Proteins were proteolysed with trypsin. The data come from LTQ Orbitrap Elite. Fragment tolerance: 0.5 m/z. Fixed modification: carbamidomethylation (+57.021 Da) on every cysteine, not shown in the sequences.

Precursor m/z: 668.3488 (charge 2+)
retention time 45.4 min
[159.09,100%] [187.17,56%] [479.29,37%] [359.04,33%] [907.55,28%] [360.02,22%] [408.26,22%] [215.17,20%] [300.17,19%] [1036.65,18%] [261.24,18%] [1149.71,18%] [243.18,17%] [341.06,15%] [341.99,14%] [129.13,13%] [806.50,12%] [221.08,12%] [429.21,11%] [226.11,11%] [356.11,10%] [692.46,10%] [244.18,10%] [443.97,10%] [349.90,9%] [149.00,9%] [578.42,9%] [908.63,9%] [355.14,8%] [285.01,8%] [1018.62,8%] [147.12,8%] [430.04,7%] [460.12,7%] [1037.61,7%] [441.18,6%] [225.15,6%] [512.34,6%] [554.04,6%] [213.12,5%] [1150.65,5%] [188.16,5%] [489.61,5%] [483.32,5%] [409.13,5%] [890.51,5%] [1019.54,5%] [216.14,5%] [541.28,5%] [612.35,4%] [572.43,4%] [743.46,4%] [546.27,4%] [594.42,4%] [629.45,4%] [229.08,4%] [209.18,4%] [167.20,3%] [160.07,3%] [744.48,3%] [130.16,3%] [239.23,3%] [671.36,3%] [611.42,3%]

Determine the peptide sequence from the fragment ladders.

Precursor m/z = 668.3488, charge = 2+, neutral mass = 1334.683 Da.

The y series goes from the C-terminus, and its starting value is water plus a proton (19.018):
y1 147.12: +128.10 = K/Q
y2 261.24: +114.12 = N
y3 408.26: +147.02 = F
y4 479.29: +71.03 = A
y5 578.42: +99.13 = V
y6 692.46: +114.04 = N
y7 806.50: +114.04 = N
y8 907.55: +101.05 = T
y9 1036.65: +129.10 = E
y10 1149.71: +113.06 = L/I
What is left from the last y ion to MH+: 185.98 = maybe W, or A + D, or E + G, or S + V; order not shown

We read the b series from the N-terminus, starting from a proton (1.007):
b(n) 187.17: +186.16 = maybe W, or A + D, or E + G, or S + V; order not shown
b(n) 300.17: +113.00 = L/I
b(n) 429.21: +129.04 = E

Sequence with mass gaps: {186.16}LETNNVAFN(K/Q). Read L as L or I.

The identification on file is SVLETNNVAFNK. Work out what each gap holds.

186.16 = SV (calculated 186.100)
Whole peptide: calculated 1334.683 Da, measured 1334.683.

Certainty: almost certain
Matched peaks:
mz,ion
129.13,y1-H2O
147.12,y1
159.09,a2
187.17,b2
243.18,y2-H2O
261.24,y2
300.17,b3
408.26,y3
409.13,y3 M+1
429.21,b4
479.29,y4
512.34,b5-H2O
578.42,y5
692.46,y6
806.50,y7
890.51,y8-NH3
907.55,y8
908.63,y8 M+1
1018.62,y9-H2O
1036.65,y9
1037.61,y9 M+1
1149.71,y10
1150.65,y10 M+1